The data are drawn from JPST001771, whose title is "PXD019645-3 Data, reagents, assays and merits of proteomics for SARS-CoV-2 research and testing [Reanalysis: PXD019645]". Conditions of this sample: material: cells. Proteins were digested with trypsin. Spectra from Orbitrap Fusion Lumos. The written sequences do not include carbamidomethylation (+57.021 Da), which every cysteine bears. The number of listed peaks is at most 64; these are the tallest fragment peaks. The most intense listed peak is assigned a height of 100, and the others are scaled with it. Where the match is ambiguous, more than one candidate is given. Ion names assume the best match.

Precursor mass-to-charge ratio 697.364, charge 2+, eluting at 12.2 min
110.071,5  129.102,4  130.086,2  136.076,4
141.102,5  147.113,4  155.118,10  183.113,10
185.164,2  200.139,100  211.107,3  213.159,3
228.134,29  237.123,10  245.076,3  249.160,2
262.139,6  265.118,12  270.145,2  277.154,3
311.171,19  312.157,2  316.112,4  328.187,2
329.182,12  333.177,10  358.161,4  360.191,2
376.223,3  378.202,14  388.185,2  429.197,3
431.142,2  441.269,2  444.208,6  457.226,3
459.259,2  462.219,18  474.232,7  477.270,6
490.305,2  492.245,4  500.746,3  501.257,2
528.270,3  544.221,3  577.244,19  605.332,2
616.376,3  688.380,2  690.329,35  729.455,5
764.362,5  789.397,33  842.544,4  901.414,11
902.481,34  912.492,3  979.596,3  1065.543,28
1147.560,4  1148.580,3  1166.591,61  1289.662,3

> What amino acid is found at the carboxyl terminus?
That is lysine (K).

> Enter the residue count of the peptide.
12 residues.

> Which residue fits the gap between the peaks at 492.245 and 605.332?
Observed difference: 113.087. Matching residue: leucine or isoleucine (L/I). Residue mass: 113.084.

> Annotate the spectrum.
{"y1 +K": 147.113, "y2 +D": 262.139, "y3 +A": 333.177, "y4 +E": 462.219, "y5 +D": 577.244, "y6 +L": 690.329, "y7 +V": 789.397, "y8 +L": 902.481, "y9 +Y": 1065.543, "y10 +T": 1166.591, "b2 +NI": 228.134, "b3 +T": 329.182, "b4 +Y": 492.245, "b5 +L": 605.332, "y1-18": 129.102, "y1-17": 130.086, "y4-18": 444.208, "y10-18": 1148.580, "b2-17": 211.107, "b3-18": 311.171, "b3-17": 312.157, "b4-18": 474.232, "a2": 200.139, "internal LV-28": 185.164, "internal LV": 213.159, "internal TY-28": 237.123, "internal DE": 245.076, "internal YL-28": 249.160, "internal TY": 265.118, "internal YL": 277.154, "internal DEA": 316.112, "internal VLD": 328.187, "internal LDE": 358.161, "internal ITY-18": 360.191, "internal YLV": 376.223, "internal ITY": 378.202, "internal LDEA": 429.197, "internal DEAD": 431.142, "internal LVLD": 441.269, "internal VLDE": 457.226, "internal TYLV": 477.270, "imm. Y": 136.076}

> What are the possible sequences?
NITYLVLDEADK (confident, 99%)

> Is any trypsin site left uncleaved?
Zero.